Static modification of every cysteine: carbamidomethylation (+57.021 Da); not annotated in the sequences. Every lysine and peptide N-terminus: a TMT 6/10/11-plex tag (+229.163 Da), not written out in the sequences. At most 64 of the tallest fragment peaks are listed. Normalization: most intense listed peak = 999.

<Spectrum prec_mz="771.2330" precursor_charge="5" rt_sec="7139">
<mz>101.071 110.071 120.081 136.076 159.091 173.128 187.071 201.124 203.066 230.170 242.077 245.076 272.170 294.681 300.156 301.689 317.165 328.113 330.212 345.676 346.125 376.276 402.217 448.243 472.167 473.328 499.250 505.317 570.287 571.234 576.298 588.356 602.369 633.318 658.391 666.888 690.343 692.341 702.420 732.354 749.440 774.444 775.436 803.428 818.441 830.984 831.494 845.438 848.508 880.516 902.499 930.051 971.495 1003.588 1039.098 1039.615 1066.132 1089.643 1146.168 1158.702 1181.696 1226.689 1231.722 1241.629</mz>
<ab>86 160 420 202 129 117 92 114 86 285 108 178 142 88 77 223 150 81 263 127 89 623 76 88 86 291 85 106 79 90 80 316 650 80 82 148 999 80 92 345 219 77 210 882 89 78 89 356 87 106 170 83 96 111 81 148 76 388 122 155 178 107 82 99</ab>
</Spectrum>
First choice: SMQGGLVGSDETVALTAFVVIALHHGLAVFPEK [90%]
Elemental formula: C170[13C]8H285N41[15N]2O49S; Calculated monoisotopic mass: 3851.1061 Da; Error: +5.8 ppm; Cleavages seen: 21 of 32; Observed mass: 3851.129 Da; Order taken from the database: S1-M2, G8-V13, L15-T16, A22-H24, G26-A28
Ions assigned: imm. Q = 101.071 | imm. H = 110.071 | imm. F = 120.081 | int(TV-28) = 173.128 | int(TV) = 201.124 | int(SD) = 203.066 | cleaved tag = 230.170 | int(DE) = 245.076 | y3^2 = 301.689 | int(DET-18) = 328.113 | int(DET) = 346.125 | y1 = 376.276 | b2 = 448.243 | y2 = 505.317 | b3 = 576.298 | y3 = 602.369 | b4 = 633.318 | b5 = 690.343 | y4 = 749.440 | y12^2 = 774.444 | a6 = 775.436 | b6 = 803.428 | y13^2 = 830.984 | y5-17 = 831.494 | y5 = 848.508 | y14^2 = 880.516 | b7 = 902.499 | y15^2 = 930.051 | y16^2 = 1003.588 | y17^2 = 1039.098 | y8 = 1089.643 | y19^2 = 1146.168 | y20^2 = 1181.696 | y9 = 1226.689

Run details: Taxon: Bos taurus. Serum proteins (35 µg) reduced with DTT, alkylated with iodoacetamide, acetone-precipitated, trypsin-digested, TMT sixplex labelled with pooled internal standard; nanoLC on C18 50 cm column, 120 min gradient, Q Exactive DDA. Experimental condition: material: serum; time: 12-24 h after calving; mixed groups: retained placenta and physiologic puerperium samples plus pooled internal standard. Cleaved with trypsin. MS instrument: Q Exactive.